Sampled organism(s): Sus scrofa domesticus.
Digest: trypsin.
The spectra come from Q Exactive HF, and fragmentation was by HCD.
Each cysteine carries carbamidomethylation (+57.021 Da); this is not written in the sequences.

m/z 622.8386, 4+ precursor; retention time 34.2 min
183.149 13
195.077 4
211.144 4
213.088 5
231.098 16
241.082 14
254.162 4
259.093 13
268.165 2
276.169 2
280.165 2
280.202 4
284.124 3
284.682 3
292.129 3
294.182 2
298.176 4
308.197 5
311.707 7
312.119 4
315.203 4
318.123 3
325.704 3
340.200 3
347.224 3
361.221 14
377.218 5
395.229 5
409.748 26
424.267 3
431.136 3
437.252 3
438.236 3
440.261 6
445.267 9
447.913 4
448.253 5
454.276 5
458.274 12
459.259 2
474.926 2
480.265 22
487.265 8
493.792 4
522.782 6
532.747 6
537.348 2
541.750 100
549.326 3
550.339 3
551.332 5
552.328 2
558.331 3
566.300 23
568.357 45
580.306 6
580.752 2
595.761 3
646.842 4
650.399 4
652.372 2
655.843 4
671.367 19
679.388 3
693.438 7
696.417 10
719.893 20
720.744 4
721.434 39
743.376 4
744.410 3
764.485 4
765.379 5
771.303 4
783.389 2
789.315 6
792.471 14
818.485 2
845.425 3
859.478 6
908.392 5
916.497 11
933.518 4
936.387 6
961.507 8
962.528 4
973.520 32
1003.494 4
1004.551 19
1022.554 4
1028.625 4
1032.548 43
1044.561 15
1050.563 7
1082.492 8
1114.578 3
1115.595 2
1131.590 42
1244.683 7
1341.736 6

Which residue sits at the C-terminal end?
Lysine, written K.

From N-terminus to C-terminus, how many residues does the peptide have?
24 amino acid residues.

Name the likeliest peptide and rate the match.
EEAPSLRPVAPPISAGGYQPRPAK 0.99

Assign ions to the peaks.
568.357 y5 | 1032.548 b10-H2O | 1131.590 y11 | 973.520 y9 | 566.300 y11^2 | 480.265 y14^3 | 719.893 y14^2 | 671.367 y13^2 | 231.098 a2 | 1044.561 y10 | 241.082 b2-H2O | 183.149 int(PI-CO) | 259.093 b2 | 916.497 y8 | 696.417 y6 | 961.507 b9-H2O | 487.265 y9^2 | 1050.563 b10 | 1341.736 y13 | 522.782 y10^2 | 859.478 y7 | 308.197 int(PPI) | 551.332 y5-NH3 | 395.229 int(PPIS) | 454.276 y4-NH3 | 447.913 y13^3 | 315.203 y3 | 211.144 int(PI) | 650.399 int(PSLRPV) | 254.162 int(RP) | 312.119 b3-H2O | 298.176 y3-NH3 | 292.129 int(YQ) | 284.682 y5^2 | 340.200 y6-NH3^2 | 424.267 int(RPVA) | 276.169 y5-NH3^2 | 268.165 int(PVA)

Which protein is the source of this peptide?
Fibrinogen beta chain (A0A8D0Z5X4), residues 58 to 81 (shared; other genes: 8).

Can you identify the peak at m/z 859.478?
Identity of m/z 859.478: y7 - the last 7 residues (YQPRPAK), charge 1+.

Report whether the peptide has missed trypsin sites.
It has none.

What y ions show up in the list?
y3, y5, y6, y7, y8, y9, y10, y11, y13 and y14.